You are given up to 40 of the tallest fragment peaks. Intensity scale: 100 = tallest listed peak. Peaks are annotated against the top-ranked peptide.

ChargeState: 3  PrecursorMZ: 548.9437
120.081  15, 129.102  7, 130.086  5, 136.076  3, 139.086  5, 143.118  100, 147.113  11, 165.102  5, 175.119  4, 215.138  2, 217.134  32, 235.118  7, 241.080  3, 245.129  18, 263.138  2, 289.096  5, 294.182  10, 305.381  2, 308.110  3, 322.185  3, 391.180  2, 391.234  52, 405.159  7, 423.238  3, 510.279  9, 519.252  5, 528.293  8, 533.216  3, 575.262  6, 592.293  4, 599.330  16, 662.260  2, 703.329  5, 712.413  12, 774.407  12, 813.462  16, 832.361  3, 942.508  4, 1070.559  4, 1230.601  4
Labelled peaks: 143.118 [a1]; 391.234 [y3]; 217.134 [internal PF-CO]; 245.129 [internal PF]; 813.462 [y7]; 599.330 [y5]; 120.081 [immonium F]; 712.413 [y6]; 147.113 [y1]; 294.182 [y2]; 510.279 [y4-H2O]; 528.293 [y4]; 129.102 [y1-H2O]; 235.118 [internal HP]; 405.159 [internal PFC(+57.02)]; 575.262 [b4]; 703.329 [b5]; 130.086 [y1-NH3]; 289.096 [internal C(+57.02)Q]; 1070.559 [y9]; 1230.601 [y10]; 942.508 [y8]; 423.238 [internal TLAH]; 533.216 [internal PFC(+57.02)Q]; 832.361 [b6]; 322.185 [internal LAH]; 662.260 [internal PFC(+57.02)QE]; 215.138 [internal TL]
Top candidate: (+57.02)-LPFC(+57.02)QETLAHPFK (prob. 75%); or anything else (prob. 25%)
Observed mass: 1643.809 Da

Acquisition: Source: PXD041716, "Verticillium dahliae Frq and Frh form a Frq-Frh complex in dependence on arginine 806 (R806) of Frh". The biological source of the sample is Verticillium dahliae JR2. Conditions of this sample: strain: JR2; material: mycelium; medium: simulated xylem medium; time: 2 days; extract: GFP pull-down eluate. The sample was digested using trypsin. Spectra were acquired on Q Exactive HF. Peaks come from MaxQuant's processed lists, in which most multiply charged fragments are given as 1+.